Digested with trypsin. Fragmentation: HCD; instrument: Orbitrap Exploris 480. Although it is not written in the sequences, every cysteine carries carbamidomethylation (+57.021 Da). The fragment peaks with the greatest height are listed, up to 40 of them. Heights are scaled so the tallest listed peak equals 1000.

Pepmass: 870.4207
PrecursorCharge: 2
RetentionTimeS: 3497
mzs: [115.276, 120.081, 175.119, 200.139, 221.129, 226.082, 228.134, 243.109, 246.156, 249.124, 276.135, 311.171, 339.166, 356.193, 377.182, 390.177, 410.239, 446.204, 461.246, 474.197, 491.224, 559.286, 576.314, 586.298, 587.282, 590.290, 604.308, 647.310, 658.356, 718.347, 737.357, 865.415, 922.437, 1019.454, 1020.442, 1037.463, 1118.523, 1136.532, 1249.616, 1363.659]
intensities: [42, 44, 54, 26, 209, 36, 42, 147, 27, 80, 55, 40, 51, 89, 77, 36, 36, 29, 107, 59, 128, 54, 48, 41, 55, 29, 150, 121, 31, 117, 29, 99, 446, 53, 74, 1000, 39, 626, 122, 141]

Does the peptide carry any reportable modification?
Yes (deamidation on N7).

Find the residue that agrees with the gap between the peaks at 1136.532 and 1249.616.
Here the gap is 113.084, a match for leucine or isoleucine (L/I) with its residue mass of 113.084.

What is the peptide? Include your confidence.
TFQNLVN[+0.9840]GFAGESQAR
Estimated probability: 0.99

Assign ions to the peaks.
| m/z | ion |
|---|---|
| 120.08 | immonium F |
| 175.12 | y(1) |
| 200.14 | int(NL-CO) |
| 221.13 | a(2) |
| 228.13 | int(NL) |
| 243.11 | int(QN) |
| 246.16 | y(2) |
| 249.12 | b(2) |
| 276.14 | int(FQ) |
| 356.19 | int(QNL) |
| 377.18 | b(3) |
| 390.18 | int(FQN) |
| 461.25 | y(4) |
| 474.20 | b(4)-NH3 |
| 491.22 | b(4) |
| 576.31 | a(5) |
| 586.30 | b(5)-H2O |
| 587.28 | b(5)-NH3 |
| 590.29 | y(5) |
| 604.31 | b(5) |
| 647.31 | y(6) |
| 718.35 | y(7) |
| 737.36 | y(14)-H2O^2 |
| 865.42 | y(8) |
| 922.44 | y(9) |
| 1019.45 | y(10)-H2O |
| 1020.44 | y(10)-NH3 |
| 1037.46 | y(10) |
| 1118.52 | y(11)-H2O |
| 1136.53 | y(11) |
| 1249.62 | y(12) |
| 1363.66 | y(13) |

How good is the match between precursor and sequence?
Error in ppm: -0.4 (calculated m/z 870.4210).

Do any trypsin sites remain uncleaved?
None present.

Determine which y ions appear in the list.
y1, y2, y4, y5, y6, y7, y8, y9, y10, y11, y12 and y13.

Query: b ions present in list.
b2, b3, b4 and b5.